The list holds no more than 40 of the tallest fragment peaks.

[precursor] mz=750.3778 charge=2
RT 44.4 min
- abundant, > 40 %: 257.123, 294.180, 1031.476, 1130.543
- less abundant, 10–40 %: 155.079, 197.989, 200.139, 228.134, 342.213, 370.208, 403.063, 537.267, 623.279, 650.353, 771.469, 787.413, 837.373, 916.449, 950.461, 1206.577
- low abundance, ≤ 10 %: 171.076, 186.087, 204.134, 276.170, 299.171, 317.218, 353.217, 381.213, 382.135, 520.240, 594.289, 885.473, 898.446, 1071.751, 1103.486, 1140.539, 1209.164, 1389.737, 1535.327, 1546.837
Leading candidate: AANLVDEHIQDFK (confidence 99%)
Modifications: none
Molecular formula: C66H102N18O22
Precursor error: -0.4 ppm
Matched intensity: 73%
From protein: Dolichyl-diphosphooligosaccharide--protein glycosyltransferase subunit 1 (A0A3Q0KK07)
Location: 384-396
Order not fixed by the main ion series: A1-N3, Q10-D11, F12-K13
Assigned peaks:
294.18  y2
537.27  y4
650.35  y5
787.41  y6
916.45  y7
1031.48  y8
1130.54  y9
257.12  b3
370.21  b4
1206.58  b11
276.17  y2-H2O
520.24  y4-NH3
898.45  y7-H2O
342.21  a4
186.09  int(AN)
200.14  int(NL-CO)
228.13  int(NL)
299.17  int(ANL)
382.14  int(DEH)

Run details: Species sampled: Schistosoma mansoni. Conditions of this sample: material: esophageal fragment of adult worm; time: adult, 45 days after mouse infection. The protein sample was treated with trypsin for digestion. Tandem mass spectra were obtained on Q Exactive HF.